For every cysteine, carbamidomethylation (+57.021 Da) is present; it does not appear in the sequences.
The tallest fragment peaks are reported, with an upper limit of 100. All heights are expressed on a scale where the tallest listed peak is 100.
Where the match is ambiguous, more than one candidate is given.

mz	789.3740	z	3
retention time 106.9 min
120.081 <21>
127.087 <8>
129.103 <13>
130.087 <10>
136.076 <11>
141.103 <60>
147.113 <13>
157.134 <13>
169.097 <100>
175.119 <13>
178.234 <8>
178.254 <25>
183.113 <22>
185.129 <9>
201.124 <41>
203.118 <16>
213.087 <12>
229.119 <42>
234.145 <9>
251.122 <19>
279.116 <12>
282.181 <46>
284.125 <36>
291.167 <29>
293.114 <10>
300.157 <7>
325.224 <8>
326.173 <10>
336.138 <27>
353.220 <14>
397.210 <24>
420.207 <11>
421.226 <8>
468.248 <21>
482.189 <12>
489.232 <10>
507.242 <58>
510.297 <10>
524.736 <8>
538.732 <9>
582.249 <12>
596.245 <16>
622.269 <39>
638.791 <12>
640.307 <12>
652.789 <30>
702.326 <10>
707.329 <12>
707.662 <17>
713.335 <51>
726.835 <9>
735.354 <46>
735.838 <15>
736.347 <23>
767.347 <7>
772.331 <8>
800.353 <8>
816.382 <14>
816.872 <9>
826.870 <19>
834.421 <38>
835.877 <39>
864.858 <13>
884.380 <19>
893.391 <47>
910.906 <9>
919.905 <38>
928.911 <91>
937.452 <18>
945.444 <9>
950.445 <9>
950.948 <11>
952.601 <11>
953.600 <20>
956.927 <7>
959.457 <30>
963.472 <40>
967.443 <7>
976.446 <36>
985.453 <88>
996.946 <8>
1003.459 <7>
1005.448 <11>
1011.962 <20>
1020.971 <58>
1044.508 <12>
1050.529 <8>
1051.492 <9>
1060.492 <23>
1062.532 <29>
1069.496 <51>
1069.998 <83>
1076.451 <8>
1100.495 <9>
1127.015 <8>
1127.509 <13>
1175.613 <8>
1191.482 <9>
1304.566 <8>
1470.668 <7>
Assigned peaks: 147.11 = y1, 234.15 = y2, 291.17 = y3, 420.21 = y4, 507.24 = y5, 622.27 = y6, 735.35 = y7, 834.42 = y8, 963.47 = y9, 1062.53 = y10, 1175.61 = y11, 707.33 = y13++, 1470.67 = y14, 735.84 = y14++, 800.35 = y15++, 835.88 = y16++, 893.39 = y17++, 928.91 = y18++, 985.45 = y19++, 1020.97 = y20++, 1069.50 = y21++, 713.34 = y21+++, 1127.02 = y22++, 229.12 = b2, 326.17 = b3, 397.21 = b4, 510.30 = b5, 1191.48 = b12, 1304.57 = b13, 129.10 = y1-H2O, 130.09 = y1-NH3, 489.23 = y5-H2O, 945.44 = y9-H2O, 1044.51 = y10-H2O, 726.84 = y14-H2O++, 826.87 = y16-H2O++, 884.38 = y17-H2O++, 919.91 = y18-H2O++, 976.45 = y19-H2O++, 1011.96 = y20-H2O++, 1060.49 = y21-H2O++, 201.12 = a2, 141.10 = int. PA-CO, 157.13 = int. AL-CO, 169.10 = int. PA, 185.13 = int. AL, 213.09 = int. DP, 282.18 = int. PAL, 284.13 = int. DPA, 300.16 = int. LAD, 353.22 = int. PALA, 468.25 = int. PALAD, 736.35 = y14++ isotope, 1070.00 = y21++ isotope, 1127.51 = y22++ isotope
Candidate: IDPALADAEGEAIVEVLDSEGSK, carrying a potassium ion in place of a proton (+37.956 Da) at an undetermined site (confidence 90%)
Observed mass: 2365.100 Da

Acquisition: The sample under study is from Moorella thermoacetica ATCC 39073. Conditions of this sample: strain: ATCC 39073. The enzyme used for digestion was trypsin. The instrument in this experiment was Orbitrap Fusion Lumos; ions were fragmented by HCD.